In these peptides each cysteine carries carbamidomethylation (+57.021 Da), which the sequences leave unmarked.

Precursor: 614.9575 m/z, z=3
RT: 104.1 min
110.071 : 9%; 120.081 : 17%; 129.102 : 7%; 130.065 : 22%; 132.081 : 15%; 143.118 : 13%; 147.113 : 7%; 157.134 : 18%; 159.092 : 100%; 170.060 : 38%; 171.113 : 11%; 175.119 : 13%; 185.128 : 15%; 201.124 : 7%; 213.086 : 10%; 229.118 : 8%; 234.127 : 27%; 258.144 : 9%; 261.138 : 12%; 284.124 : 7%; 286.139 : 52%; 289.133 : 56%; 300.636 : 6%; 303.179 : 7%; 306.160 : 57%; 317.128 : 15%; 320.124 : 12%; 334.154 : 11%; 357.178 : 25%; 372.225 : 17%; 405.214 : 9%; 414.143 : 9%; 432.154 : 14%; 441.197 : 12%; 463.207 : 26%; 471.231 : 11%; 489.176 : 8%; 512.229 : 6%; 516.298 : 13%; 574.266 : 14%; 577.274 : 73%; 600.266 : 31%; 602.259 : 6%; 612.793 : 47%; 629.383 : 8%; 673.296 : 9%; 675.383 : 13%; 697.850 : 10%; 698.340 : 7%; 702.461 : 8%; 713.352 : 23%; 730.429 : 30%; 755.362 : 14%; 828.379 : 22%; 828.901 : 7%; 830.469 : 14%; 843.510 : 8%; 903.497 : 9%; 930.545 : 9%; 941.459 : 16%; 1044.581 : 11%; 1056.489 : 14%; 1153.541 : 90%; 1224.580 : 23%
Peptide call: WFDGIAPDLDLHCQR [99%]
Molecular formula: C82H119N23O24S; Calculated mass: 1841.8519 Da; Share of listed intensity explained: 63%; Backbone bonds with an ion: 13 of 14; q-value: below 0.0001
Assignments: Imm-H 110.071, Imm-F 120.081, internal GI-CO 143.118, Imm-W 159.092, internal GI 171.113, y1+ 175.119, internal DL-CO 201.124, internal PD 213.086, internal DL 229.118, internal APD 284.124, internal DGI 286.139, y4++ 300.636, y2+ 303.179, a2+ 306.160, internal FDG 320.124, b2+ 334.154, y5++ 357.178, internal PDLD 441.197, y3+ 463.207, y7++ 471.231, y9++ 577.274, y4+ 600.266, y10++ 612.793, y12++ 697.850, y5+ 713.352, y13++ 755.362, y6+ 828.379, y14++ 828.901, y7+ 941.459, y8+ 1056.489, y9+ 1153.541, y10+ 1224.580
Likely co-fragmented peptide: ALNSLTLPMIR (2+, m/z 614.86): b2+ 185.128, y4+ 516.298, y5+ 629.383, y6+ 730.429, y7+ 843.510, y8+ 930.545, y9+ 1044.581

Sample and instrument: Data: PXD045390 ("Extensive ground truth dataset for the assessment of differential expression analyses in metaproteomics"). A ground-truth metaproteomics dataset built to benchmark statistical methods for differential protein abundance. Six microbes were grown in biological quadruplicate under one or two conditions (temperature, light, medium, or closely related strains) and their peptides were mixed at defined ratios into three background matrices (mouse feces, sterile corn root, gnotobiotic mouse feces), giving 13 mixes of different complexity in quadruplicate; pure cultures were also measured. Digestion protease: trypsin. How were the spectra acquired? On Orbitrap Exploris 480, using HCD.